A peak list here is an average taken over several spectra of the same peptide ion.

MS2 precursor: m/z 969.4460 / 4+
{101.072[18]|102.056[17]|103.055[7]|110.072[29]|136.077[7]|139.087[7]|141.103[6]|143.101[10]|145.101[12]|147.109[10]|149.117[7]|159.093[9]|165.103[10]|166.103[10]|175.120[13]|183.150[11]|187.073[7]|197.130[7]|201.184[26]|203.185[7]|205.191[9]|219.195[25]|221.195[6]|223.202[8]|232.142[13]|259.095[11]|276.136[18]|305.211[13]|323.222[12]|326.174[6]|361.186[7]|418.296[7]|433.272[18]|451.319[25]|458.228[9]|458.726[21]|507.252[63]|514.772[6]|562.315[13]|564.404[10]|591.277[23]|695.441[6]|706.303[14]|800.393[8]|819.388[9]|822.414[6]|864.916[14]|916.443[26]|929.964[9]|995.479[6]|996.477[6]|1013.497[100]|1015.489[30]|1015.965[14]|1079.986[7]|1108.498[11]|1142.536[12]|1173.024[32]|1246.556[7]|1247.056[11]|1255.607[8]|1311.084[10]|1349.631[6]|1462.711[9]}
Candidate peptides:
1. [+304.2054]-QEWQEENTLHEWDEGEFQLEPPLDTEEGR	99%
Modified residues: an iTRAQ 8-plex tag on the N-terminus
Molecular formula: C162[13C]7H244N43[15N]O61
Calculated mass: 3873.7549 Da
Share of listed intensity explained: 65%
Backbone bonds with an ion: 20 of 28
Species: Escherichia coli
Residues whose order the peaks leave open: W3-T8, W12-E14, T25-E26
Peaks accounted for: 101.072 = immonium Q | 102.056 = immonium E | 110.072 = immonium H | 159.093 = immonium W | 175.120 = y1 | 187.073 = internal EG | 232.142 = y2 | 259.095 = internal EE | 276.136 = internal FQ | 305.211 = cleaved tag | 326.174 = internal PLD | 361.186 = y3 | 433.272 = b1 | 458.228 = internal ENTL | 458.726 = y8^2 | 507.252 = y9^2 | 562.315 = b2 | 591.277 = y5 | 706.303 = y6 | 800.393 = b10^2 | 819.388 = y7 | 864.916 = b11^2 | 916.443 = y8 | 995.479 = y9-H2O | 996.477 = y9-NH3 | 1013.497 = y9 | 1079.986 = b14^2 | 1108.498 = b15^2 | 1142.536 = y10 | 1173.024 = b16^2 | 1246.556 = b17^2 | 1247.056 = b17^2 iso1 | 1255.607 = y11 | 1349.631 = b8 | 1462.711 = b9

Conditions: Organism of origin: Escherichia coli. The experiment used HCD for fragmentation.